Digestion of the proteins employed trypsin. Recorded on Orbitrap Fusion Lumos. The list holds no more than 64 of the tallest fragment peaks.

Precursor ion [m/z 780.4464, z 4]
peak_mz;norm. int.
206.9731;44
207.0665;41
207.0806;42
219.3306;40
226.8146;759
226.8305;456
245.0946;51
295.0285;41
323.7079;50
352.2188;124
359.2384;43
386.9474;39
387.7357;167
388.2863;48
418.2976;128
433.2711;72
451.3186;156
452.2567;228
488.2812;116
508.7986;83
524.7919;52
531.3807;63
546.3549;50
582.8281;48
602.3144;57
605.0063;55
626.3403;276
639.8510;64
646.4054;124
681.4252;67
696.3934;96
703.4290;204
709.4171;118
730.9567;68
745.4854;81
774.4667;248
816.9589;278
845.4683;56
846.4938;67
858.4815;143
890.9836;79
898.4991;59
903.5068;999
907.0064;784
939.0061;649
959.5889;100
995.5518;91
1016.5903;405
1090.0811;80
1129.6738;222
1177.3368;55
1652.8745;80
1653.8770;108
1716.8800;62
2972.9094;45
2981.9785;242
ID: [+304.2071]-IIDGAELLIPM[+15.9949]AGLINK[+304.2071]EDELAR
Estimated confidence: 0.99
Also possible: -
Modifications: a TMTpro tag on the N-terminus, oxidation on M11 and a TMTpro tag on K17
Formula: C126[13C]14H238N30[15N]4O42S
Monoisotopic mass: 3117.7605 Da
Backbone bonds with an ion: 15 of 22
Neutral mass: 3117.756 Da
Fragment ions:
245.0946: PM[+15.9949] internal
359.2384: y3
418.2976: b1
488.2812: y4
531.3807: b2
582.8281: y7^2
626.3403: y14^3
639.8510: y8^2
646.4054: b3
696.3934: y9^2
703.4290: b4
774.4667: b5
816.9589: y12^2
903.5068: b6
907.0064: y14-CH4SO^2
939.0061: y14^2
995.5518: y15^2
1016.5903: b7
1129.6738: b8